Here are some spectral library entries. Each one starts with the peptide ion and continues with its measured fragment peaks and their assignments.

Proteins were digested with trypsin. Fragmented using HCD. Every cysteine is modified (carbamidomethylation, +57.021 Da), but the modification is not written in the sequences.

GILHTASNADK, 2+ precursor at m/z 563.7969
980.471,61 [b10];
963.470,37;
956.477,53 [y9];
897.374,65;
882.427,34;
843.400,295 [y8];
826.404,137;
825.384,79 [y8-H2O];
810.358,49;
794.412,45 [b8];
746.851,88;
706.336,638 [y7];
697.291,79;
689.313,36 [y7-NH3];
688.324,42 [y7-H2O];
680.276,35;
662.368,33 [b7-H2O];
633.310,38;
605.289,286 [y6];
593.345,37 [b6];
582.265,64;
567.288,81;
554.792,83 [parent-H2O^2];
543.261,48;
536.255,33;
534.255,140 [y5];
522.302,81 [b5];
521.246,63;
518.762,68;
501.268,111;
493.213,35;
491.234,32;
478.743,140 [y9^2];
469.737,130 [y9-H2O^2];
461.221,36;
447.220,33 [y4];
430.229,71;
422.202,554 [y8^2];
421.254,119 [b4];
413.196,394 [y8-H2O^2];
393.262,117 [a4];
355.161,36;
352.199,33 [internal LHT];
333.177,99 [y3];
327.127,33;
319.107,33;
288.203,51;
276.155,44;
273.120,41 [internal ASN];
272.161,32;
266.124,38;
263.147,43;
262.139,193 [y2];
258.145,46;
254.149,33;
251.150,270 [internal LH];
245.112,34 [y2-NH3];
244.166,77;
244.129,47 [y2-H2O];
239.114,155 [internal HT];
235.120,56;
234.125,51;
232.074,53;
231.097,96;
226.118,107;
223.156,138 [internal LH-CO];
219.150,48;
218.150,60;
213.086,32;
209.091,36;
204.080,80;
203.103,33;
201.088,34;
199.144,83;
195.088,43;
175.119,86;
171.149,340;
171.113,319 [b2];
166.061,94;
159.113,33;
158.092,34;
157.097,32;
150.066,33;
147.113,557 [y1];
143.118,470 [a2];
136.076,44;
133.043,73;
130.087,364 [y1-NH3];
129.102,429 [y1-H2O];
120.081,105;
115.087,37;
110.079,53;
110.072,1000 [immonium H];
88.040,66 [immonium D];
87.056,49 [immonium N];
86.097,758 [immonium L/I];
84.081,480 [immonium K-NH3];
84.077,33;
84.045,48;
78.482,42
Confidence: 99%